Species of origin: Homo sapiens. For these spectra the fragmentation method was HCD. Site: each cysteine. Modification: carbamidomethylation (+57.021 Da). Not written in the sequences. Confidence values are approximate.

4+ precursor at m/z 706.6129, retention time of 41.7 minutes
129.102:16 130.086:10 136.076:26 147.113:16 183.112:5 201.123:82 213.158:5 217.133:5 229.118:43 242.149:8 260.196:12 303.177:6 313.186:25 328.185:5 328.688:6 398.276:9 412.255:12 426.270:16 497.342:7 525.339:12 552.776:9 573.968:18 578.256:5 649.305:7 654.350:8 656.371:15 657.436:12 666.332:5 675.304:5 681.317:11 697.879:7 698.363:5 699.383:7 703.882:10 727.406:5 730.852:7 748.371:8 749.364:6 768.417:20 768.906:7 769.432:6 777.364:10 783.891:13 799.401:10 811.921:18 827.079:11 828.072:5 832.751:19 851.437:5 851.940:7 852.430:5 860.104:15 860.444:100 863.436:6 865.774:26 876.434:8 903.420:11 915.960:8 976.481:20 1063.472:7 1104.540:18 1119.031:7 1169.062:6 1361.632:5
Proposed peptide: (carb)-LGDKKNYNQPSEVTDRYDLGQVIK 0.90
Calculated mass: 2822.4199 Da
Bond coverage: 11 of 23
Protein: CaM kinase-like vesicle-associated protein (CAMKV, Q8NCB2)
Organism: Homo sapiens
Measured neutral mass: 2822.422 Da
Peak labels:
a1: 129.102
y1-NH3: 130.086
imm(Y): 136.076
y1: 147.113
int(VT-H2O): 183.112
int(VT): 201.123
int(VI): 213.158
int(EV): 229.118
y2: 260.196
b9++: 552.776
y15+++: 573.968
y11++: 654.350
y6: 657.436
b6: 699.383
y12++: 703.882
y13++: 768.417
y14++: 811.921
y15-H2O++: 851.437
y15-NH3++: 851.940
y15++: 860.444
y16-NH3++: 915.960
b8: 976.481
b9: 1104.540
b20++: 1169.062